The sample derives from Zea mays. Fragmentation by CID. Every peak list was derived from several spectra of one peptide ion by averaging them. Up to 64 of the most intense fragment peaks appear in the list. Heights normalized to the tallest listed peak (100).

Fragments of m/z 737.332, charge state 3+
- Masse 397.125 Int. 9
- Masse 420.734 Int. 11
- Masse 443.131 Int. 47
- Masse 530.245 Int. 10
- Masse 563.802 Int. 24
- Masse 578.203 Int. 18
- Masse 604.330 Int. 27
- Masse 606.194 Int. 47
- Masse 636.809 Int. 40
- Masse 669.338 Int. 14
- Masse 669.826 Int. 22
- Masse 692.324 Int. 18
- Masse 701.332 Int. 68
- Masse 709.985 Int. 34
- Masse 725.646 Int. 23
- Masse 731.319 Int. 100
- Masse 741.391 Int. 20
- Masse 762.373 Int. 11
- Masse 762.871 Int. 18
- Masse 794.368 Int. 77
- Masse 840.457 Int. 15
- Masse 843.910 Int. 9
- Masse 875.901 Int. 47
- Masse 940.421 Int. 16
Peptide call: QSDEYWEM(ox)GDIVHTLTNR (strong, 90%)
Modified residues: oxidation on M8
Elemental formula: C94H140N26O34S
Calculated monoisotopic mass: 2208.9746 Da
Residues whose order the peaks leave open: Q1-D3, M8-I11, T14-R18
Peak identities: 420.734 y7^2 | 443.131 b4-17 | 604.330 y5 | 606.194 b5-17 | 636.809 y11^2 | 669.338 y12-64^2 | 692.324 y12-18^2 | 701.332 y12^2 | 731.319 precursor-18^3 | 741.391 y6 | 762.373 y13-64^2 | 762.871 y13-64^2 M+1 | 794.368 y13^2 | 840.457 y7 | 843.910 y14-64^2 | 875.901 y14^2 | 940.421 y15^2